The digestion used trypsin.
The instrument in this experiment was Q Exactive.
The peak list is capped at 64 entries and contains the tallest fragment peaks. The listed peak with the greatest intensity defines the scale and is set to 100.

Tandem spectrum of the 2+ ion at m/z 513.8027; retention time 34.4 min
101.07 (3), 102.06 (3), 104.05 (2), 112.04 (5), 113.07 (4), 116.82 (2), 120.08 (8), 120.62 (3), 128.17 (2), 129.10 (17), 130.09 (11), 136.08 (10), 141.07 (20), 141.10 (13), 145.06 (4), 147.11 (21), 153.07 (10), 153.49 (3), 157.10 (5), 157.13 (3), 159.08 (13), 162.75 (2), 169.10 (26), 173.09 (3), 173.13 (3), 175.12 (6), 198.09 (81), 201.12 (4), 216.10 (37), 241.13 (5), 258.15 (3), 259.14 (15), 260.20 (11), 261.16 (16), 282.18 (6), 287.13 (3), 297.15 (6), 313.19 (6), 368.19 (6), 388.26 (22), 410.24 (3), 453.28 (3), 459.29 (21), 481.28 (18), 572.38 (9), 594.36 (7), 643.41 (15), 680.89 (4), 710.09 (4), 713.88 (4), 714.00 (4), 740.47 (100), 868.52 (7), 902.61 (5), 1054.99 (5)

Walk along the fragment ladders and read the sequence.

The uncharged mass of the precursor at m/z 513.8027 (2+) is 1025.591 Da.

Take water plus a proton (19.018) as the start and read the y series from the C-terminus:
y1 147.11: +128.09 = K
y2 260.20: +113.09 = L/I
y? 388.26: +128.06 = a gap that fits Q, or A + G (order open)
y? 459.29: +71.03 = A
y? 572.38: +113.09 = L/I
y? 643.41: +71.03 = A
y? 740.47: +97.06 = P
y? 868.52: +128.05 = a gap that fits Q, or A + G (order open)
From: last y ion; to: whole peptide (MH+); difference: 158.08 = a gap that fits A + S, or G + T (order open)

From the N-terminus, the b series, with one proton (1.007) as its origin:
b2 159.08: +158.07 = a gap that fits A + S, or G + T (order open)
b3 216.10: +57.02 = G
b4 287.13: +71.03 = A

Together the steps give (158.07 Da)GAPALA(128.06 Da)LK, with each open stretch written as its mass. L = Leu or Ile.

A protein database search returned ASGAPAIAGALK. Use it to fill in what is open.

AS weighs 158.069, for the gap of 158.07.
GA weighs 128.059, for the gap of 128.06.
Whole peptide: calculated 1025.587 Da, measured 1025.591.

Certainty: 99%
Labelled peaks:
| m/z | ion |
|---|---|
| 129.10 | y1-H2O |
| 130.09 | y1-NH3 |
| 141.07 | b2-H2O |
| 141.10 | internal-AP-CO |
| 145.06 | internal-SG |
| 147.11 | y1 |
| 159.08 | b2 |
| 169.10 | internal-AP |
| 198.09 | b3-H2O |
| 216.10 | b3 |
| 259.14 | a4 |
| 260.20 | y2 |
| 282.18 | internal-PAI |
| 287.13 | b4 |
| 297.15 | internal-GAPA |
| 313.19 | internal-AIAG |
| 388.26 | y4 |
| 410.24 | internal-PAIAG |
| 459.29 | y5 |
| 481.28 | internal-PAIAGA |
| 572.38 | y6 |
| 643.41 | y7 |
| 740.47 | y8 |
| 868.52 | y10 |